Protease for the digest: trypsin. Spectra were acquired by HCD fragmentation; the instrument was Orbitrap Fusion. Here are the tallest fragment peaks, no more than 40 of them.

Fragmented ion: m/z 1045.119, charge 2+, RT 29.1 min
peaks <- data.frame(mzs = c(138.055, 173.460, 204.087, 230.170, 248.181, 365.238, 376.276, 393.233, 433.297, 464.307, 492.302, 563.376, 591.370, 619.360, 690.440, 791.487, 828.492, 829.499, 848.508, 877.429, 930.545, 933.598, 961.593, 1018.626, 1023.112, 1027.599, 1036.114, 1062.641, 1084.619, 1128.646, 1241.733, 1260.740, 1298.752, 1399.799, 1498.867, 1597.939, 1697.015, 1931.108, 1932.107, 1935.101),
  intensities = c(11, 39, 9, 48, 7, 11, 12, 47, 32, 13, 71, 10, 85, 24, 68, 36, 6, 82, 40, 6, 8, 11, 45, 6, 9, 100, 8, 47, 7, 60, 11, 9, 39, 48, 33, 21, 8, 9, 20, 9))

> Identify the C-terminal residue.
Lysine, K.

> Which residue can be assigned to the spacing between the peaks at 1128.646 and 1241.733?
gap=113.087; residue=leucine or isoleucine (L/I); residue mass=113.084

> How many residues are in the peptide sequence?
Its length is 16 residues.

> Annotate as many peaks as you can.
230.170 tag ion, 365.238 a1, 376.276 y1, 393.233 b1, 433.297 y2, 464.307 a2, 492.302 b2, 563.376 a3, 591.370 b3, 619.360 y4, 690.440 b4, 791.487 b5, 829.499 y6, 848.508 b6, 930.545 y7, 933.598 a7, 961.593 b7, 1027.599 y8, 1036.114 p-H2O^2, 1062.641 b8, 1128.646 y9, 1241.733 y10, 1260.740 b10, 1298.752 y11, 1399.799 y12, 1498.867 y13, 1597.939 y14, 1697.015 y15

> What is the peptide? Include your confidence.
(tmt)-YVVVTGITPTPLGEGK(tmt), 99%

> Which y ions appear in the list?
y1, y2, y4, y6, y7, y8, y9, y10, y11, y12, y13, y14 and y15.